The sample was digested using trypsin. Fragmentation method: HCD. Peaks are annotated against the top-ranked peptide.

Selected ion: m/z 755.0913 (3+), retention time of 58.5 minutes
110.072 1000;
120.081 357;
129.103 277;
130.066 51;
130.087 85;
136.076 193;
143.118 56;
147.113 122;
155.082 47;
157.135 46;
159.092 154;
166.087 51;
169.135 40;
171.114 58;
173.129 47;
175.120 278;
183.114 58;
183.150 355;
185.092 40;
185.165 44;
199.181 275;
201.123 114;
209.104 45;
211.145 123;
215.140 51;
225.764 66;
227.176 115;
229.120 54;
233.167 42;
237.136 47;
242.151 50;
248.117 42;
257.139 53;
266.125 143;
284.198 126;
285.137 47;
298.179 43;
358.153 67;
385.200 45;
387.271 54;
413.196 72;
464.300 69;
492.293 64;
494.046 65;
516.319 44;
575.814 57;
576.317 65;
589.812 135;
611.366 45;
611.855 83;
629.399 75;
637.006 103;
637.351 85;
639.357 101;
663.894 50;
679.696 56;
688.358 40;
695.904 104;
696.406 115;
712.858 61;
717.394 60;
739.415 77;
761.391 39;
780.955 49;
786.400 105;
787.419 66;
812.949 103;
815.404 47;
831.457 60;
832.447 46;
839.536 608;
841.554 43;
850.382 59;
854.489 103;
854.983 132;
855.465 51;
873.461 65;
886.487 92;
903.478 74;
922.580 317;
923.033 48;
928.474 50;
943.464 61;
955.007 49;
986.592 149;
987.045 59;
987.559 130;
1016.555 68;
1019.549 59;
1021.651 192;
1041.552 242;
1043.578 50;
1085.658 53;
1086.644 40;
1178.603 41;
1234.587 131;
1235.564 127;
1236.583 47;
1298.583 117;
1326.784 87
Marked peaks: y_1 (175.120); y_3 (387.271); y_4 (516.319); y_5 (629.399); y_7 (839.536); y_9 (1085.658); y_10^2+ (611.855); y_12^2+ (695.904); y_13^2+ (739.415); y_14^2+ (812.949); y_15^2+ (886.487); y_16^2+ (955.007); y_18^3+ (679.696); y_19^3+ (717.394); b_2 (227.176); b_3 (284.198); b_5 (492.293); b_6 (639.357); b_8 (873.461); b_10 (1041.552); b_11 (1178.603); b_11^2+ (589.812); b_13^2+ (712.858); b_14^2+ (761.391); y_8-CH4SO (922.580); y_12-CH4SO (1326.784); y_14-CH4SO^2+ (780.955); y_15-CH4SO^2+ (854.489); b_8-H2O (855.465); a_2 (199.181); a_5 (464.300); a_6 (611.366); internal IG-CO (143.118); internal IG (171.114); internal PL-CO (183.150); internal SP (185.092); internal AH (209.104); internal PL (211.145); internal HV (237.136); internal IGA (242.151); internal HF-CO (257.139); internal GAH (266.125); internal HF (285.137); internal GAHF (413.196); immonium H (110.072); immonium F (120.081); y_12^2+ isotope (696.406); y_15-CH4SO^2+ isotope (854.983)
Best hit: IIGAHFFSPAHVM(ox)PLLEIVR [probable]
Theoretical neutral mass: 2262.2347 Da
Mass error: +7.7 ppm
Matched intensity: 61%
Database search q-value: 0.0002